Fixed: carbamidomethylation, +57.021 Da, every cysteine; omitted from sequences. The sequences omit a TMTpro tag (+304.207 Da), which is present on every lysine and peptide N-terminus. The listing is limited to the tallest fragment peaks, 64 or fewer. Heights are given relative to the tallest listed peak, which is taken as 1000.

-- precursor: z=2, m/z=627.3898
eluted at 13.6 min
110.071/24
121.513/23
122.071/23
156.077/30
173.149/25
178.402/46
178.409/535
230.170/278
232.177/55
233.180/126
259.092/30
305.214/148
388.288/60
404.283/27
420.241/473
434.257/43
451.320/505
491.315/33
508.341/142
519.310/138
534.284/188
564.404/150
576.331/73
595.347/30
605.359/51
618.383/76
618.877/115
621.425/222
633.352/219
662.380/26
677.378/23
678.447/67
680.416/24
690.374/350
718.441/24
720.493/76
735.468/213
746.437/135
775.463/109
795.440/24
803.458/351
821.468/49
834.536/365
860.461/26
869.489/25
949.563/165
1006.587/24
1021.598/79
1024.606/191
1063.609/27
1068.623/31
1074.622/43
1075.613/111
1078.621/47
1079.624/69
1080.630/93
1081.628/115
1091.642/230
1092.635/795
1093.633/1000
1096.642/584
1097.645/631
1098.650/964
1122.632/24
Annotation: 451.320 is y1 +K | 564.404 is y2 +I | 621.425 is y3 +G | 720.493 is y4 +V | 834.536 is y6 +GG | 420.241 is b1 +N[Deamidated] | 534.284 is b3 +GG | 633.352 is b4 +V | 690.374 is b5 +G | 803.458 is b6 +I | 605.359 is a4 | 662.380 is a5 | 775.463 is a6 | 618.383 is p-H2O++ | 618.877 is p-NH3++ | 305.214 is whole tag
Peptide call: N[Deamidated]GGVGIK
How sure: very strong
Next best: none
Chemical formula: C43[13C]14H98N10[15N]4O16
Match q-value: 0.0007
Taxon: Homo sapiens
Precursor neutral mass: 1252.765 Da
Stretches of unproven order: none

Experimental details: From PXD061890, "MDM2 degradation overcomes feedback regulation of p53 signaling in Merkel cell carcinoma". The specimen is from Homo sapiens. Enzyme: trypsin. Acquired on Orbitrap Fusion Lumos with HCD.